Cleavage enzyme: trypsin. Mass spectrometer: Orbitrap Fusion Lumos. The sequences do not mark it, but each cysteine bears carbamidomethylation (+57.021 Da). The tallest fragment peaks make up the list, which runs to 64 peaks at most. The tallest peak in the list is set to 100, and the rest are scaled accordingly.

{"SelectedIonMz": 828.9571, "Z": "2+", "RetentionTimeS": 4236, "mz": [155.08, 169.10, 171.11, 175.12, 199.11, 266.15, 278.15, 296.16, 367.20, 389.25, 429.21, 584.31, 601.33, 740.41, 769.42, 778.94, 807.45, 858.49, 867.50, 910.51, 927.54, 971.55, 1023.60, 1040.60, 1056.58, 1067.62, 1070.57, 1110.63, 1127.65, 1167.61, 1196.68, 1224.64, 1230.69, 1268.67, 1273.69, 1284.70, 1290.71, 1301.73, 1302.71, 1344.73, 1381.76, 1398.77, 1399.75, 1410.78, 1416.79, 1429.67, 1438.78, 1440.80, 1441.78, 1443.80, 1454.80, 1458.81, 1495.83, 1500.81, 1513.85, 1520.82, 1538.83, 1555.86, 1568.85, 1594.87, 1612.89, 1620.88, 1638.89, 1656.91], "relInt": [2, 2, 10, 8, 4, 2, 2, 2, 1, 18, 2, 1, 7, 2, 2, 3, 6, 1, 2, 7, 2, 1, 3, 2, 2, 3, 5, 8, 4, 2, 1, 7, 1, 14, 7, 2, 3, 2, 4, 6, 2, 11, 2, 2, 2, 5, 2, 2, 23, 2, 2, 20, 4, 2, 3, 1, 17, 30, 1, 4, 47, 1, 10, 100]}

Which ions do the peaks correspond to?
175.12 [y1 +R], 389.25 [y3 +LT], 601.33 [y5 +PD], 927.54 [y8 +GIR], 1127.65 [y10 +SL], 1290.71 [y11 +Y], 1458.81 [y13 +PA], 1555.86 [y14 +P], 199.11 [b2 +TP], 296.16 [b3 +P], 367.20 [b4 +A], 1056.58 [b10], 1268.67 [b12 +PD], 1381.76 [b13 +L], 584.31 [y5-NH3], 740.41 [y6-NH3], 910.51 [y8-NH3], 1023.60 [y9-NH3], 1110.63 [y10-NH3], 1273.69 [y11-NH3], 1344.73 [y12-NH3], 1440.80 [y13-H2O], 1441.78 [y13-NH3], 1538.83 [y14-NH3], 769.42 [y14-H2O^2+], 278.15 [b3-H2O], 171.11 [a2], 1656.91 [precursor], 169.10 [internal PA], 266.15 [internal PPA], 429.21 [internal PPAY]

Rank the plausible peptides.
TPPAYSLGIRPDLTR
Est. probability: 99%

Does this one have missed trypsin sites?
Zero missed sites.

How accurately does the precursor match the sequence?
The calculated m/z equals 828.9570; accordingly, the error equals +0.1 ppm.